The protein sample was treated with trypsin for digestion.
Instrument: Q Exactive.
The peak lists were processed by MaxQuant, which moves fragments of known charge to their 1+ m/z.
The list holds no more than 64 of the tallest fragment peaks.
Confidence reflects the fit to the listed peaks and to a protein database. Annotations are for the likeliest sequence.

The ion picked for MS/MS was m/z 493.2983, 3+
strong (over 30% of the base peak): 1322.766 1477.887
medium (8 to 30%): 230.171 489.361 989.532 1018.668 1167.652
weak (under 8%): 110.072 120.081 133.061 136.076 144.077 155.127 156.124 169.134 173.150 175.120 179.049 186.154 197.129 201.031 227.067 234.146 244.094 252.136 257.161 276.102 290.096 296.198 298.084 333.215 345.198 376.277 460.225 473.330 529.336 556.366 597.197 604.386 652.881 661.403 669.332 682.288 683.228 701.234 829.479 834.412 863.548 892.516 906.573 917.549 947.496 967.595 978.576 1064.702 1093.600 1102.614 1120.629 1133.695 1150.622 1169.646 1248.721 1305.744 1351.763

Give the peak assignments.
1477.887 p | 230.171 tag ion | 989.532 b5 | 489.361 y2 | 1018.668 y5 | 376.277 y1 | 460.225 b2 | 1133.695 y6 | 345.198 b1 | 1102.614 b6 | 604.386 y3

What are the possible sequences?
[TMT6plex]-DDK[TMT6plex]GDLK[TMT6plex]
Confidence: 99%

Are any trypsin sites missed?
Uncut after K3; total 1.

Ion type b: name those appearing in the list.
b1, b2, b5 and b6.